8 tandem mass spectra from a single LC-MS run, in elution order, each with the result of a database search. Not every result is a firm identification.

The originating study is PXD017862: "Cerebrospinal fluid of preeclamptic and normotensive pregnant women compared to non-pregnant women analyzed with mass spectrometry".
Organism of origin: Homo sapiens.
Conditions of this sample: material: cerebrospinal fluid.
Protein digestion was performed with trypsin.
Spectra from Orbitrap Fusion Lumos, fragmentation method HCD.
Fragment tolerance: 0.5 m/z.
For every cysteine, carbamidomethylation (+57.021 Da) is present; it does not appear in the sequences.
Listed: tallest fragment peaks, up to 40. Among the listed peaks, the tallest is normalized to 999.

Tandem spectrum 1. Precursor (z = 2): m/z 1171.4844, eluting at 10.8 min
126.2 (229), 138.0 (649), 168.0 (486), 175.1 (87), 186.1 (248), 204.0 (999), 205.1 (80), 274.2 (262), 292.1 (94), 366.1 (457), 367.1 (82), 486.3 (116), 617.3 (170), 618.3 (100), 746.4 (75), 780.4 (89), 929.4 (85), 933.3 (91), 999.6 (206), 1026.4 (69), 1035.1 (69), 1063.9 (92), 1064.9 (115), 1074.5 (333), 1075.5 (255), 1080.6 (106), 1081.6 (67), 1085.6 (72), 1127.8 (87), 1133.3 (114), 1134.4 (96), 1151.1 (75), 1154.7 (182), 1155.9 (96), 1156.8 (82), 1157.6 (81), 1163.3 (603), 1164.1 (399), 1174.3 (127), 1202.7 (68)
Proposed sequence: SQ[Deamidated]REDEEEEEGENYQKGER, medium
Identified fragments: 175.1 y1, 780.4 y6, 1080.6 y9, 1063.9 y17++, 746.4 b6, 1133.3 b9, 617.3 b5 or y5, 1081.6 y9 M+1, 1134.4 b9 M+1

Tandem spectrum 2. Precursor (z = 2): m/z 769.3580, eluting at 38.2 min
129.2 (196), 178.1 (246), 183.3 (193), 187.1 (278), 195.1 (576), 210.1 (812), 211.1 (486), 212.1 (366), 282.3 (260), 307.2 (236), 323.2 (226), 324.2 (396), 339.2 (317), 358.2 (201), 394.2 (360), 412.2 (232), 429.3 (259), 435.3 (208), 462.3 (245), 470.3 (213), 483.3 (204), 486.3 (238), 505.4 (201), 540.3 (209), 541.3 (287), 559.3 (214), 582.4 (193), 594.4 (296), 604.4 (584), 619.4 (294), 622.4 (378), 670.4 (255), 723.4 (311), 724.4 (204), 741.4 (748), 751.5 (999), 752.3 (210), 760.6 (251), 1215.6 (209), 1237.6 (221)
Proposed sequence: GHQLQ[Deamidated]LDYFGACK, low or GHQ[Deamidated]LQLDYFGACK, very low
Identified fragments for the leading candidate: 307.2 y2, 435.3 y4, 582.4 y5, 1215.6 y10, 195.1 b2, 323.2 b3, 129.2 y1-H2O, 760.6 parent-H2O++

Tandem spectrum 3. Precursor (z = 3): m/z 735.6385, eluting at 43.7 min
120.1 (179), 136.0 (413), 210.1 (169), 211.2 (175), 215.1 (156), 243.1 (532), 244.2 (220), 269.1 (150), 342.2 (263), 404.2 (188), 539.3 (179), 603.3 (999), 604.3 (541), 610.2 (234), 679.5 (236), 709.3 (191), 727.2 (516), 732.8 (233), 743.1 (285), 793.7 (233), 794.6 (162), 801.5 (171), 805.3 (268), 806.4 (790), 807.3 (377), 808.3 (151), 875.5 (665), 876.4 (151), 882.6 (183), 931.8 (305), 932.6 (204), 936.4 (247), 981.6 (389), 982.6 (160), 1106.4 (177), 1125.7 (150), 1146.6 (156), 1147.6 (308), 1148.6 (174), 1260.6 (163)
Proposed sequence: MHSMNGFMYGNQ[Deamidated]PGLTMCK, low or MHSMNGFMYGN[Deamidated]QPGLTMCK, low
Identified fragments for the leading candidate: 539.3 y4, 709.3 y6, 806.4 y7, 1106.4 y10, 269.1 b2, 805.3 b7, 936.4 b8, 875.5 b16-H2O++, 120.1 immonium F, 136.0 immonium Y, 807.3 y7 M+1

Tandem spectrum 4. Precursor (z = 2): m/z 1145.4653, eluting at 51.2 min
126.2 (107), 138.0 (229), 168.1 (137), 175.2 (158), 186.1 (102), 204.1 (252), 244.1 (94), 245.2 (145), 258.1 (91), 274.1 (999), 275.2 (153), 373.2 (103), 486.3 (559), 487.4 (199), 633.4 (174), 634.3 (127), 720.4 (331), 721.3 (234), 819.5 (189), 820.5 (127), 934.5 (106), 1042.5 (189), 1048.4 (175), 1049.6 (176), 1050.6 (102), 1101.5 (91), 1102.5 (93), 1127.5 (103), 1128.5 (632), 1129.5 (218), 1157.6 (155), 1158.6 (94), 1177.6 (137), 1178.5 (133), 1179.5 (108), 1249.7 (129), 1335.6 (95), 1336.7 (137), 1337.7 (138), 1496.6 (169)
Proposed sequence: DQAGEYECSAEN[Deamidated]DVSFPDVR via the M+1 peak, medium or DQ[Deamidated]AGEYECSAEN[Deamidated]DVSFPDVR, very low
Identified fragments for the leading candidate: 175.2 y1, 274.1 y2, 486.3 y4, 633.4 y5, 720.4 y6, 819.5 y7, 934.5 y8, 1049.6 y9, 1178.5 y10, 1249.7 y11, 1336.7 y12, 1496.6 y13, 244.1 b2, 487.4 y4 M+1, 820.5 y7 M+1, 1050.6 y9 M+1, 1179.5 y10 M+1

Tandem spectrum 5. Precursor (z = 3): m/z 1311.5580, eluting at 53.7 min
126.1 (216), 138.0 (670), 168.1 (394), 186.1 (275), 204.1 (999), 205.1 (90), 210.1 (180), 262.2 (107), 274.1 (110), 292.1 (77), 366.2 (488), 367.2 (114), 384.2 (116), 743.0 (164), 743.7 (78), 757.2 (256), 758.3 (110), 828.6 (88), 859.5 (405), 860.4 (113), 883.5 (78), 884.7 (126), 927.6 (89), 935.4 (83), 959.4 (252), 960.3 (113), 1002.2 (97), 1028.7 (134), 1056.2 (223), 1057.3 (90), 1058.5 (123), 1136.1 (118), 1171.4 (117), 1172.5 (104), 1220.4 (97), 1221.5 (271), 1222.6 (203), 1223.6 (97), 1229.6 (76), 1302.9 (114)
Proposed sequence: SMQPGSDQNHFCQPTDVAVDPGTGAIYVSDGYCN[Deamidated]SR via the M+1 peak, low
Identified fragments: 262.2 y2, 757.2 y6, 959.4 y8, 1058.5 y9, 1221.5 y10, 859.5 y16++, 1002.2 y19++, 1229.6 b11, 758.3 y6 M+1, 960.3 y8 M+1, 1222.6 y10 M+1

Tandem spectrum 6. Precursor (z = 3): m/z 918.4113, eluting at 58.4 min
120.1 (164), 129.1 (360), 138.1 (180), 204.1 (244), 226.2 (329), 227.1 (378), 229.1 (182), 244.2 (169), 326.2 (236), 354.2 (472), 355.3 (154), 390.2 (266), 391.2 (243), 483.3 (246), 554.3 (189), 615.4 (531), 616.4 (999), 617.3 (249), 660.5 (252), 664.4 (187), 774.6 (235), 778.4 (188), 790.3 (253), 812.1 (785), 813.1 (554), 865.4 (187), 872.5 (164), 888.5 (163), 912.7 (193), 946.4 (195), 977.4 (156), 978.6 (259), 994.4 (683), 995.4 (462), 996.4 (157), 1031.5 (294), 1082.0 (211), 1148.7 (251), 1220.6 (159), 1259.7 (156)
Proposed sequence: DTNKYEGWPEVVEMEGCIPQKQD via the M+1 peak, medium or DTNKYEGWPEVVEMEGCIPQ[Deamidated]KQD, very low
Identified fragments for the leading candidate: 390.2 y3, 615.4 y5, 888.5 y7, 994.4 b8, 1220.6 b10, 660.5 b11++, 774.6 b13++, 244.2 y2-H2O, 1259.7 y21-H2O++, 790.3 b7-H2O, 977.4 b8-NH3, 995.4 b8 M+1

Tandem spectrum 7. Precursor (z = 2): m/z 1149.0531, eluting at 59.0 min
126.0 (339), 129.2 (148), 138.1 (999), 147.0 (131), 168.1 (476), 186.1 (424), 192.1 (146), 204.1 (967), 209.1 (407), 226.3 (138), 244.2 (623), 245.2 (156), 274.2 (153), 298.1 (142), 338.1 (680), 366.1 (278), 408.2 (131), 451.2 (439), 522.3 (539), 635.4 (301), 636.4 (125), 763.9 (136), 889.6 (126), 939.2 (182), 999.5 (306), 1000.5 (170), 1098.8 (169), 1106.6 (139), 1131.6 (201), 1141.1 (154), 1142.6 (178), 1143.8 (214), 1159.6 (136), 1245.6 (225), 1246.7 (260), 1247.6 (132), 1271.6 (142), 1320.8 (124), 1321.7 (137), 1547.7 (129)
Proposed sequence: AHQ[Deamidated]LAIDTYQEFEETYIPK, high
PTMs: deamidation on Q3
Mass error: +0.7 ppm
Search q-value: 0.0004
Identified fragments: 147.0 y1, 244.2 y2, 209.1 b2, 338.1 b3, 451.2 b4, 522.3 b5, 635.4 b6, 1142.6 b10, 1271.6 b11, 889.6 b15++, 129.2 y1-H2O, 192.1 b2-NH3, 1547.7 y12 or b13, 636.4 b6 M+1

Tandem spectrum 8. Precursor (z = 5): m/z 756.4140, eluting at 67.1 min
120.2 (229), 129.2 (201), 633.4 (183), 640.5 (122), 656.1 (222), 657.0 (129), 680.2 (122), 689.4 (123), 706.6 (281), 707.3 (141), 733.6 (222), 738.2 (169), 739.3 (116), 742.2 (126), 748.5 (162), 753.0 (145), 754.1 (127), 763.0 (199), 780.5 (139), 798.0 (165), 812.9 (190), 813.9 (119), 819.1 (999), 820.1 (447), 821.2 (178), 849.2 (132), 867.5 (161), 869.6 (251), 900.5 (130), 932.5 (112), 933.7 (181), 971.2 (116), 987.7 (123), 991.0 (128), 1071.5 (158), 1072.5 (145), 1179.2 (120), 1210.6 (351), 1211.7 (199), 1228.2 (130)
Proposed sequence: SRLFEFSLDDLPSEFQQVNITPSKFILKPRPK via the M+1 peak, fairly high
PTMs: none
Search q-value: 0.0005
Identified fragments: 656.1 y11++, 706.6 y12++, 763.0 y13++, 869.6 y15++, 933.7 y16++, 1071.5 y18++, 1179.2 y20++, 971.2 y25+++, 633.4 b5, 780.5 b6, 867.5 b7, 1210.6 b10, 129.2 y1-H2O, 819.1 b14++ or y21+++, 120.2 immonium F, 1211.7 b10 M+1